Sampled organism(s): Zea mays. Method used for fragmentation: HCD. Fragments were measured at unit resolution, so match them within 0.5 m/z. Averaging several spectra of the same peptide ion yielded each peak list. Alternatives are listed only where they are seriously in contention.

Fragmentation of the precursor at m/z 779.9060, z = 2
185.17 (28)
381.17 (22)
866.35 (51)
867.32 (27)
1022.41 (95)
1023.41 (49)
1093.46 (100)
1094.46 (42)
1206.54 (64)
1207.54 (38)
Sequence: GVPVLAGVC[Carbamidomethyl]ATDPFR [fairly confident, 90%]
PTMs: carbamidomethylation on C9
Formula: C69H111N19O20S
Calculated monoisotopic mass: 1557.7973 Da
Share of listed intensity explained: 90%
Bonds covered: 4 of 14
Peak annotations:
185.17 (28) = ?
381.17 (22) = ?
866.35 (51) = y(7)
867.32 (27) = y(7) iso1
1022.41 (95) = y(9)
1023.41 (49) = y(9) iso1
1093.46 (100) = y(10)
1094.46 (42) = y(10) iso1
1206.54 (64) = y(11)
1207.54 (38) = y(11) iso1